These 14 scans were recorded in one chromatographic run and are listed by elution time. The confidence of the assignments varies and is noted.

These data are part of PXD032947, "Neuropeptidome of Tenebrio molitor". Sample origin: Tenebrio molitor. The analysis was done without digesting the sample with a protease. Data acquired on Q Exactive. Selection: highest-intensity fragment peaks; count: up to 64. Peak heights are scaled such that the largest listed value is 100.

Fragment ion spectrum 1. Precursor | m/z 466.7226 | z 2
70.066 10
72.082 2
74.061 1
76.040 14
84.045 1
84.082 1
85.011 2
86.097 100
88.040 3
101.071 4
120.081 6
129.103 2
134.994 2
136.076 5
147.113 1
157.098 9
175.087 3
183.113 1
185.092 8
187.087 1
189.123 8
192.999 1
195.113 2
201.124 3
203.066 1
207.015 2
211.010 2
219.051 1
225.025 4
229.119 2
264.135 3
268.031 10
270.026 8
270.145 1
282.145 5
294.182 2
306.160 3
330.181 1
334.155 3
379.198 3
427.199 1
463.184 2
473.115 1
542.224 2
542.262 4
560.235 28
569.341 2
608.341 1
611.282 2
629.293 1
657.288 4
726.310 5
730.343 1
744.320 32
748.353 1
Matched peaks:
76.040  y1
189.123  y2
748.353  y7
185.092  b2
282.145  b3
379.198  b4
542.262  b5
629.293  b6
744.320  b7
730.343  y7-H2O
264.135  b3-H2O
611.282  b6-H2O
726.310  b7-H2O
157.098  a2
195.113  internal PP
201.124  internal DL-CO
203.066  internal SD
229.119  internal DL
463.184  internal PYSD
560.235  internal PPYSD
657.288  internal PPPYSD
70.066  imm(P)
86.097  imm(L/I)
88.040  imm(D)
136.076  imm(Y)
Call: SPPPYSDLG
Match probability: 98%
Precursor error: +2.1 ppm; Matched intensity: 78%

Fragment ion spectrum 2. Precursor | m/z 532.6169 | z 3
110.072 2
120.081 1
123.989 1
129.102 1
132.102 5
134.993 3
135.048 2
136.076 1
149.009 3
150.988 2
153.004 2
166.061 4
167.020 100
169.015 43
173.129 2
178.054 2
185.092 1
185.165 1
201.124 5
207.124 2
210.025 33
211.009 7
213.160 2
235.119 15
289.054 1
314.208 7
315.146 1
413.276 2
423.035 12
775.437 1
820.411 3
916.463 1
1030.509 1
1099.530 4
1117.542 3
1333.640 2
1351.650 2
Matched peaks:
132.102  y1
235.119  b2
1351.650  b13
314.208  y3-H2O
1333.640  b13-H2O
207.124  a2
110.072  imm(H)
Call: PHPVNSPHANVNSIL
Match probability: 60%

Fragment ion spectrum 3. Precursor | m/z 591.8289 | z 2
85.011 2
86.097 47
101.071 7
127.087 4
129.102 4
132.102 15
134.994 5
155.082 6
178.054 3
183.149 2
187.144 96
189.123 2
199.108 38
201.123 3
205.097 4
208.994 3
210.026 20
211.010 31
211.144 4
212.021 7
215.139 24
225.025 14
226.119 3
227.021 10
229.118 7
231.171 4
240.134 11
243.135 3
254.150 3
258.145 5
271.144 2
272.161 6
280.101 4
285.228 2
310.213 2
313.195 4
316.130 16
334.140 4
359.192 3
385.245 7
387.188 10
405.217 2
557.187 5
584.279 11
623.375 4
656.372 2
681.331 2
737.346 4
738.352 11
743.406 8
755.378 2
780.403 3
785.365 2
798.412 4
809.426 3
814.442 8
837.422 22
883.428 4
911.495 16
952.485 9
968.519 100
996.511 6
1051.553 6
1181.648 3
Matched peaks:
132.102  y1
231.171  y2
385.245  y4
656.372  y6
743.406  y7
814.442  y8
911.495  y9
968.519  y10
215.139  b2
272.161  b3
798.412  b8
952.485  b10
1051.553  b11
254.150  b3-H2O
780.403  b8-H2O
187.144  a2
127.087  internal GP-CO
155.082  internal GP
226.119  internal GPA
86.097  imm(L/I)
Call: TIGPASRDPGVL
Match probability: 99%
Precursor error: +2.4 ppm; Matched intensity: 54%

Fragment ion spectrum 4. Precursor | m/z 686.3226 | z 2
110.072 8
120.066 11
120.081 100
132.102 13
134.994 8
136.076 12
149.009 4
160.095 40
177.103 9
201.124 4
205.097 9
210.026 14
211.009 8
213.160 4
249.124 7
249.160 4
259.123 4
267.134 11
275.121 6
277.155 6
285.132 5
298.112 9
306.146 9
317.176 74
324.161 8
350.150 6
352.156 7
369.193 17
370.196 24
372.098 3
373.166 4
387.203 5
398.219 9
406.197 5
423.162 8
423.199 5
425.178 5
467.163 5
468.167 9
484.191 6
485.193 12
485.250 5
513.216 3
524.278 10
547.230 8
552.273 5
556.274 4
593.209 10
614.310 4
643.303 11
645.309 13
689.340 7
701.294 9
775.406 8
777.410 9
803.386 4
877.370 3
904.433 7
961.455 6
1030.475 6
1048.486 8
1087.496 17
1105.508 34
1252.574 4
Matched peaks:
120.066  y1
267.134  y2
398.219  b3
485.250  b4
689.340  b6
803.386  b8
904.433  b9
961.455  b10
1048.486  b11
1105.508  b12
1252.574  b13
249.124  y2-H2O
306.146  y3-H2O
614.310  b5-H2O
1030.475  b11-H2O
1087.496  b12-H2O
110.072  imm(H)
120.081  imm(F)
Call: IFHSFGGGTGSGFT
Match probability: 99%
Precursor error: +3.7 ppm; Matched intensity: 36%

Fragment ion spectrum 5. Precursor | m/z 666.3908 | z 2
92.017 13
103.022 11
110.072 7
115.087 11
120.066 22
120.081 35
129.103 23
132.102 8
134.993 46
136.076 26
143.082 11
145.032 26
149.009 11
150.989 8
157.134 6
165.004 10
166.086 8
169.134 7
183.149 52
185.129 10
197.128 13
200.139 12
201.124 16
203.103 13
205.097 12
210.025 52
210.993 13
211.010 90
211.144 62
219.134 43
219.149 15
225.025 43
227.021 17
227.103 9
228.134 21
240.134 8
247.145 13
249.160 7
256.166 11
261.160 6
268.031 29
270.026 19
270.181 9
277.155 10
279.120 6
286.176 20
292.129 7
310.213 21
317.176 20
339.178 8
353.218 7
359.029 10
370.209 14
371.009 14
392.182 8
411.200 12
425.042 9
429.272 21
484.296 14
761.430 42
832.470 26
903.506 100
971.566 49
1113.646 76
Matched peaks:
120.066  y1
219.134  y2
429.272  y4
143.082  b2
240.134  b3
353.218  b4
761.430  b8
832.470  b9
903.506  b10
1113.646  b12
201.124  y2-H2O
115.087  a2
310.213  internal PLV
110.072  imm(H)
Call: AAPLVTAHAAPIVT
Match probability: 98%
Precursor error: +4.6 ppm; Matched intensity: 30%

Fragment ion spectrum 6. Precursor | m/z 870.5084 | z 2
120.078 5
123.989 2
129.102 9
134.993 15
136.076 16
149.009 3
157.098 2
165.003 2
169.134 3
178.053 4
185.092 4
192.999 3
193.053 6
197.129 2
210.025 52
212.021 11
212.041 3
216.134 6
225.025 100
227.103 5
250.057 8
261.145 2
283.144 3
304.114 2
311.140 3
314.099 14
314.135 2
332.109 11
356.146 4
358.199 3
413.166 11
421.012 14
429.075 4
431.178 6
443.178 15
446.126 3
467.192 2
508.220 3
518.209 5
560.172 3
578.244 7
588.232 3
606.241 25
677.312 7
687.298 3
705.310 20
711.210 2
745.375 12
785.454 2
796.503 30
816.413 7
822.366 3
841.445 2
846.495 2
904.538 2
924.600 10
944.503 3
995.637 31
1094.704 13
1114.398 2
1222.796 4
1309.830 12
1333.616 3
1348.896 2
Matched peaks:
796.503  y7
924.600  y8
995.637  y9
1094.704  y10
1222.796  y11
1309.830  y12
332.109  b3
431.178  b4
518.209  b5
745.375  b7
816.413  b8
944.503  b9
314.099  b3-H2O
413.166  b4-H2O
304.114  a3
Call: (ac)-SDSVSKVAKPQLRGLL
Match probability: 90%
Precursor error: +4.7 ppm; Matched intensity: 30%

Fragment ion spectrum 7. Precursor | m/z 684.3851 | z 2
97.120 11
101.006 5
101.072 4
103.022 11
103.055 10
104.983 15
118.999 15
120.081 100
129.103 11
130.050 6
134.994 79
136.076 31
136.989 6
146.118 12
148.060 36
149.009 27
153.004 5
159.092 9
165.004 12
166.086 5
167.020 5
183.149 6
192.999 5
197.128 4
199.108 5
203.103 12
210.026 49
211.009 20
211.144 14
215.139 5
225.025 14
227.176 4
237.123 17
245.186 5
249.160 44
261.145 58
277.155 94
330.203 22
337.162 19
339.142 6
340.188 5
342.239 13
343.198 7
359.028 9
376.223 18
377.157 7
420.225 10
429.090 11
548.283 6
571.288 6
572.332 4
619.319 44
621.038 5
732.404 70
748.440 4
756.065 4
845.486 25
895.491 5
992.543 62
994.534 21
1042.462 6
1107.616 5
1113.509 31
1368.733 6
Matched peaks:
148.060  y1
261.145  y2
895.491  y10
992.543  y11
277.155  b2
376.223  b3
994.534  b11
1107.616  b12
130.050  y1-H2O
249.160  a2
420.225  internal PPPGA
136.076  imm(Y)
Call: IYVPPPGAGAAILE
Match probability: 90%
Precursor error: +4.4 ppm; Matched intensity: 32%

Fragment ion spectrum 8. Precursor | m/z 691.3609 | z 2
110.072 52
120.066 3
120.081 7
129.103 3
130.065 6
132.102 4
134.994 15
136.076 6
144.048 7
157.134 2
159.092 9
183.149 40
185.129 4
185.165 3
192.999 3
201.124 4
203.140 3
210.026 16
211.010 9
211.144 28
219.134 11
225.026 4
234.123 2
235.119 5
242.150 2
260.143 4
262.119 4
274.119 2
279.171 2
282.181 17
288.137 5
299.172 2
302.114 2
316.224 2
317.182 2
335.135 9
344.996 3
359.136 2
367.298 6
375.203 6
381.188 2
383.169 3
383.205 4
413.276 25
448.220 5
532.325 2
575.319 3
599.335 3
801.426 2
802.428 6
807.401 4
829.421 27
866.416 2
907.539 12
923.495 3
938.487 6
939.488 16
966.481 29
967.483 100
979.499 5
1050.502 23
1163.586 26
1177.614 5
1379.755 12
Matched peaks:
120.066  y1
219.134  y2
575.319  y5
807.401  b8
1050.502  b10
1163.586  b11
201.124  y2-H2O
359.136  internal DWG
110.072  imm(H)
159.092  imm(W)
Call: SPHTGIVDWGLVT
Match probability: 50%

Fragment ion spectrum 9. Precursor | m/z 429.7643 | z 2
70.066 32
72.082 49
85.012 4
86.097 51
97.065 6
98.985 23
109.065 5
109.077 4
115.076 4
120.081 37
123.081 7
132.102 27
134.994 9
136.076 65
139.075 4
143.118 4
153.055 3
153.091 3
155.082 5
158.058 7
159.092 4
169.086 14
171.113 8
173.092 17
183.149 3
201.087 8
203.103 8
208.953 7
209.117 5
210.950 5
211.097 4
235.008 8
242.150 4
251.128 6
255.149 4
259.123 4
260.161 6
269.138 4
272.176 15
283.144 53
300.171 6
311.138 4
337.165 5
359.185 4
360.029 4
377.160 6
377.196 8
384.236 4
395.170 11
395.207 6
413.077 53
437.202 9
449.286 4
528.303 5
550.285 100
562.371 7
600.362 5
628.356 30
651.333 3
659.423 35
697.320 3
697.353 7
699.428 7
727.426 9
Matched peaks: -
Call: none found

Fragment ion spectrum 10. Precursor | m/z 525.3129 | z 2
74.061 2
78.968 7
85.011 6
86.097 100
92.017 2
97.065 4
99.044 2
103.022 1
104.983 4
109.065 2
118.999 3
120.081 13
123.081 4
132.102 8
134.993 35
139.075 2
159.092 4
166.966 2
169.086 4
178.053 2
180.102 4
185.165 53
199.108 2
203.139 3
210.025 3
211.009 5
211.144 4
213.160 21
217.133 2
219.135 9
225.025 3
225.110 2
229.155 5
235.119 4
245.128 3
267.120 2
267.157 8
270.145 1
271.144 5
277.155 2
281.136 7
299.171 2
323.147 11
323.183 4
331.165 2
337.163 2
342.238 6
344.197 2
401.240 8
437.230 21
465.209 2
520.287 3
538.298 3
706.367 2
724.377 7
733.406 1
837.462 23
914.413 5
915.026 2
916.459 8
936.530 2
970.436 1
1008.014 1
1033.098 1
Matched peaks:
132.102  y1
203.139  y2
401.240  y4
538.298  y5
724.377  y6
837.462  y7
936.530  y8
213.160  b2
520.287  y5-H2O
706.367  y6-H2O
185.165  a2
199.108  internal PT
235.119  internal HP
270.145  internal PTA
437.230  internal LWH
74.061  imm(T)
86.097  imm(L/I)
159.092  imm(W)
Call: LVLWHPTAL
Match probability: 99%
Precursor error: +4.1 ppm; Matched intensity: 56%

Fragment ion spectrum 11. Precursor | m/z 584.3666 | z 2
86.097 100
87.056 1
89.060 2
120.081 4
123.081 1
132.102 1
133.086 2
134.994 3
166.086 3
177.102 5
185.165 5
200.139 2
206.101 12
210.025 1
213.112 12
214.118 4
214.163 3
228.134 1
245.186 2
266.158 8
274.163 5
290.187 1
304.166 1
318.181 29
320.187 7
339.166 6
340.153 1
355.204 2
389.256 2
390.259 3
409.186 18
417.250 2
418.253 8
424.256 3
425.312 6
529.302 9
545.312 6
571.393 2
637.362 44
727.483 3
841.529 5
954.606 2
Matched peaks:
132.102  y1
245.186  y2
571.393  y5
727.483  y7
841.529  y8
954.606  y9
214.118  b2
86.097  imm(L/I)
87.056  imm(N)
Call: VNLNGVIRGLL
Match probability: 90%
Precursor error: +4.4 ppm; Matched intensity: 35%

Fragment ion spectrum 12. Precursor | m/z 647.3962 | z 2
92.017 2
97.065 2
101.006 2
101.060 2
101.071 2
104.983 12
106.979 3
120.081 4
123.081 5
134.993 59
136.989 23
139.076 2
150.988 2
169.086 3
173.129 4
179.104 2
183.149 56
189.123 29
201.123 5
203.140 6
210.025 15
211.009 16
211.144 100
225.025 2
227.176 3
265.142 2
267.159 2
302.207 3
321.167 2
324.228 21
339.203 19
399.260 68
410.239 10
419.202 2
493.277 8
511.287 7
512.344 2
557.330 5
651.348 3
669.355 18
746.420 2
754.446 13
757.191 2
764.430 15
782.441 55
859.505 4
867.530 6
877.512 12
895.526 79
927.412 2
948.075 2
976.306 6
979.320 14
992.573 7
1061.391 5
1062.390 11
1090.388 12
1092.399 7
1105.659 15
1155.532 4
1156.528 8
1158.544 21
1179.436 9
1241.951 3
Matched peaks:
189.123  y2
302.207  y3
399.260  y4
512.344  y5
211.144  b2
339.203  b3
410.239  b4
511.287  b5
669.355  b7
782.441  b8
895.526  b9
992.573  b10
1105.659  b11
493.277  b5-H2O
651.348  b7-H2O
764.430  b8-H2O
877.512  b9-H2O
183.149  a2
754.446  a8
867.530  a9
227.176  internal LI
324.228  internal LIP
101.071  imm(Q)
Call: PLQATTGLIPLLG
Match probability: 99%
Precursor error: +5.8 ppm; Matched intensity: 65%

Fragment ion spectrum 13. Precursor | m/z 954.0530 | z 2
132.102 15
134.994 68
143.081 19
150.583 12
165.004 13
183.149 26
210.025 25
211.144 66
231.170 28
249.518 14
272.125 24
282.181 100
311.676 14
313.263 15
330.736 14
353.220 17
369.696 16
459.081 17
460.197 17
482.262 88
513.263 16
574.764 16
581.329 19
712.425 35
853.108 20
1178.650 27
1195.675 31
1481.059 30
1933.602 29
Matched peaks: -
Call: unidentified

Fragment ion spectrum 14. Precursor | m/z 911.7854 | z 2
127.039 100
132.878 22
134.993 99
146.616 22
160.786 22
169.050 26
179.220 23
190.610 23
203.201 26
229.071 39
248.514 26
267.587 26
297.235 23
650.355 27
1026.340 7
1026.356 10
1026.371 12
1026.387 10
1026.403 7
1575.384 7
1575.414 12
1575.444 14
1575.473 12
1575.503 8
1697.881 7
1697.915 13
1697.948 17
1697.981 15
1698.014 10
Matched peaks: -
Call: unassigned